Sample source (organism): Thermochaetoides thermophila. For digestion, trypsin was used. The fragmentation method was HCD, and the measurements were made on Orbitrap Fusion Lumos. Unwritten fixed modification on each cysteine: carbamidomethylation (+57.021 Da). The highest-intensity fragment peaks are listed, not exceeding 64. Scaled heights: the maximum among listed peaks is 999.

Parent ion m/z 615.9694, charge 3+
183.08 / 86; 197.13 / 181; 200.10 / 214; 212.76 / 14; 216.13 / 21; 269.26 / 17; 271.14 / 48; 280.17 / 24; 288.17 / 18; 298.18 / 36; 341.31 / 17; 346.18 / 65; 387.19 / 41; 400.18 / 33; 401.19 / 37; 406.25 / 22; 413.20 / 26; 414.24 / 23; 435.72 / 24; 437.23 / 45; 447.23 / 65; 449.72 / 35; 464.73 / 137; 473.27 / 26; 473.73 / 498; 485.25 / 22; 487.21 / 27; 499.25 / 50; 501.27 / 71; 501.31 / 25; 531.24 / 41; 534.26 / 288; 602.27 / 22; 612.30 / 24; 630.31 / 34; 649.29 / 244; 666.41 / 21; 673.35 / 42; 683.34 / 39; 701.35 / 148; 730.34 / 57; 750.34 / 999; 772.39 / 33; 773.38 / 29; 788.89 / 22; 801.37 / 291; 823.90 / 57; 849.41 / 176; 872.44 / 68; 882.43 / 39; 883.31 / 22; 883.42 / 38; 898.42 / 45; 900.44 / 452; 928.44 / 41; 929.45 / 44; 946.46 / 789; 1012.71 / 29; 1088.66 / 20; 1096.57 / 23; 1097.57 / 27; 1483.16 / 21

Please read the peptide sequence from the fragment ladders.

Precursor (3+) at m/z 615.9694: neutral mass 1844.886 Da.

y series, read from the C-terminus, starting from water plus a proton (19.018):
y? 346.18: +327.16 = an unassigned stretch
y? 447.23: +101.05 = T
y? 534.26: +87.03 = S
y? 649.29: +115.03 = D
y? 750.34: +101.05 = T
y? 849.41: +99.07 = V
y? 946.46: +97.05 = P
How far from the last y ion to MH+? 899.43 = an unassigned stretch

b ladder as read from the N-terminus, with a proton (1.007) as the base:
b2 200.10: +199.09 = maybe A + Q; order not shown
b3 271.14: +71.04 = A
b4 400.18: +129.04 = E
b5 487.21: +87.03 = S
b7 730.34: +243.13 = maybe D + K, or R + S; order not shown
b8 801.37: +71.03 = A
b9 900.44: +99.07 = V
b11 1096.57: +196.13 = maybe P + V; order not shown

So far the sequence reads <199.09>AES<243.13>AVPVTDST<327.16>, with masses in place of the unread parts.

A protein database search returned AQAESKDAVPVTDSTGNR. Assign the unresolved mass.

199.09 = AQ (calculated 199.096)
243.13 = KD (calculated 243.122)
327.16 = GNR (calculated 327.166)
Whole peptide: calculated 1844.886 Da, measured 1844.886.

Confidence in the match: 0.99
Labelled peaks: 346.18 [y3 +GNR], 447.23 [y4 +T], 534.26 [y5 +S], 649.29 [y6 +D], 750.34 [y7 +T], 849.41 [y8 +V], 946.46 [y9 +P], 473.73 [y9++], 823.90 [y16++], 200.10 [b2 +AQ], 271.14 [b3 +A], 400.18 [b4 +E], 487.21 [b5 +S], 730.34 [b7 +KD], 801.37 [b8 +A], 401.19 [b8++], 900.44 [b9 +V], 499.25 [b10++ +P], 1096.57 [b11 +V], 928.44 [y9-H2O], 464.73 [y9-H2O++], 183.08 [b2-NH3], 882.43 [b9-H2O], 883.42 [b9-NH3], 773.38 [a8], 872.44 [a9], 197.13 [int(VP)], 216.13 [int(SK)], 280.17 [int(PVT-H2O)], 298.18 [int(PVT)], 413.20 [int(PVTD)], 414.24 [int(KDAV)], 929.45 [y9-H2O M+1], 1097.57 [b11 M+1]